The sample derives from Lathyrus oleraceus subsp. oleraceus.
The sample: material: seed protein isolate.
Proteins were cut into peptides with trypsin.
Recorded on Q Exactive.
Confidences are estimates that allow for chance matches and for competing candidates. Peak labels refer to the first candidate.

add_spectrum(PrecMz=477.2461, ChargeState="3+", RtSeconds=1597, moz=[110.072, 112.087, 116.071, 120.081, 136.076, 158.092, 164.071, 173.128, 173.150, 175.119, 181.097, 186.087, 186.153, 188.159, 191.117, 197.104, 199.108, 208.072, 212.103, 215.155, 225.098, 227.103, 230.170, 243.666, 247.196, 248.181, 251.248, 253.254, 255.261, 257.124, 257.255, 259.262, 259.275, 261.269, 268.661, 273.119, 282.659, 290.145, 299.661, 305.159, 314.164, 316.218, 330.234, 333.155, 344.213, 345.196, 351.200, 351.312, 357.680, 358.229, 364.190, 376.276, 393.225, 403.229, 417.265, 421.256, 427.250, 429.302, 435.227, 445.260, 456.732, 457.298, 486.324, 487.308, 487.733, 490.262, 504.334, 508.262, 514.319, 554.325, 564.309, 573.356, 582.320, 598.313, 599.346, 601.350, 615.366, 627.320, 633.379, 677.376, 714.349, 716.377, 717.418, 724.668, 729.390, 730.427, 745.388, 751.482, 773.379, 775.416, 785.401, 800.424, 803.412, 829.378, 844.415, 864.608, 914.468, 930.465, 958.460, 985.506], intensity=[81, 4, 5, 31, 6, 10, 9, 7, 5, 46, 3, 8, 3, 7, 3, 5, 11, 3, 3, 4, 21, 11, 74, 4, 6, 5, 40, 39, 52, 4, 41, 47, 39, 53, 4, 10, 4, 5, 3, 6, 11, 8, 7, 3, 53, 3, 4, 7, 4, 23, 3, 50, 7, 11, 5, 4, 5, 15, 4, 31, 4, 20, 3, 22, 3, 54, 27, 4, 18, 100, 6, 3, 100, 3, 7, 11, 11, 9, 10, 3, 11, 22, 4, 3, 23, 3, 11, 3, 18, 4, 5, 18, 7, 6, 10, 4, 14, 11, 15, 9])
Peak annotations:
y1	175.119
y2	290.145
y3	403.229
y4	490.262
y5	627.320
y5 2+	314.164
y6	714.349
y6 2+	357.680
y7	829.378
b1	344.213
b2	457.298
b3	514.319
b4	601.350
b5	716.377
b6	803.412
y1-NH3	158.092
y2-NH3	273.119
y5-H2O 2+	305.159
b6-H2O	785.401
a1	316.218
a2	429.302
a3	486.324
a4	573.356
a6	775.416
immonium H	110.072
immonium R-NH3	112.087
tag ion	230.170
Proposed peptide: [TMT6plex]-NIGSDSHSLDR, confident, 99%
Formula: C55[13C]4H97N18[15N]O22
Theoretical neutral mass: 1428.7160 Da
Mass error: +0.3 ppm
Explained intensity: 32%
Backbone bonds with an ion: 10 of 10
Measured neutral mass: 1428.716 Da